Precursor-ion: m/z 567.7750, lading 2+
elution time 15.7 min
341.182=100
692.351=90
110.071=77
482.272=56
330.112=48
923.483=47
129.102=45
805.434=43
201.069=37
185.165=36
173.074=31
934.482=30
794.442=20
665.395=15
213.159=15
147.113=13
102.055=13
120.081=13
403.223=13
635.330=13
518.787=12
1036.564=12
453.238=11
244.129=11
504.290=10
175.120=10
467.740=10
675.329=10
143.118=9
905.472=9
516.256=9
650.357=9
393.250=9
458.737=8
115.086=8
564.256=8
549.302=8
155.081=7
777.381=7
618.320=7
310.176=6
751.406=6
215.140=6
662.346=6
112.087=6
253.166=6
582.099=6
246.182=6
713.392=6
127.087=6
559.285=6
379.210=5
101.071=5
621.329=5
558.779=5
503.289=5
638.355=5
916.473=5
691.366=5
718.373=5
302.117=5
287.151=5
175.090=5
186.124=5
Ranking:
1. [+26.0157]-CAELGMNSRK [medium]
Fragment annotation:
m/z 692.351: y6+
m/z 330.112: b3+
m/z 129.102: y1-H2O+
m/z 805.434: y7+
m/z 201.069: b2+
m/z 173.074: a2+
m/z 934.482: y8+
m/z 147.113: y1+
m/z 102.055: immonium E
m/z 403.223: y7++
m/z 635.330: y5+
m/z 504.290: y4+
m/z 467.740: y8++
m/z 675.329: y6-NH3+
m/z 458.737: y8-H2O++
m/z 112.087: immonium R-NH3
m/z 916.473: y8-H2O+
m/z 302.117: a3+

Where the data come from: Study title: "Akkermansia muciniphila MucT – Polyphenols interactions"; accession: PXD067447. Biological source: Akkermansia muciniphila ATCC BAA-835. Experimental condition: strain: MucT (ATCC BAA-835); material: cells; medium: basal medium; treatment: vehicle control; time: 12 h. Peptides were produced with trypsin as the protease. Mass spectrometer Orbitrap Exploris 480, fragmentation HCD.